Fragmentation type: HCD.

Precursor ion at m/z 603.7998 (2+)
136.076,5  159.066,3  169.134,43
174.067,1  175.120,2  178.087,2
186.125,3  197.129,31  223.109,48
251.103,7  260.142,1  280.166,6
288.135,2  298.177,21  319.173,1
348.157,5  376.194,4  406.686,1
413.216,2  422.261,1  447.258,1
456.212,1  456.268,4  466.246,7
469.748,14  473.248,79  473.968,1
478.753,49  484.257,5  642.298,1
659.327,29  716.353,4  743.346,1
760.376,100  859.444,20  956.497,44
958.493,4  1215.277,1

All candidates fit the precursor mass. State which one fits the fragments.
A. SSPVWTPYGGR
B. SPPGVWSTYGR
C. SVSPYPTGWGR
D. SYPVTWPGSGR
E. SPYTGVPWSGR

Chosen: D (SYPVTWPGSGR). b and y ions matched: 1 for A, 1 for B, 1 for C, 11 for D and 4 for E.

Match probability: 99%
Peaks accounted for: {"136.076": "immonium Y", "169.134": "internal PV-CO", "175.120": "y1", "197.129": "internal PV", "223.109": "a2", "251.103": "b2", "260.142": "internal TW-CO", "280.166": "internal PVT-H2O", "288.135": "internal TW", "298.177": "internal PVT", "319.173": "y3", "348.157": "b3", "376.194": "y4", "469.748": "y9-H2O²⁺", "473.248": "y5", "478.753": "y9²⁺", "484.257": "internal PVTW", "642.298": "y6-NH3", "659.327": "y6", "743.346": "y7-NH3", "760.376": "y7", "859.444": "y8", "956.497": "y9"}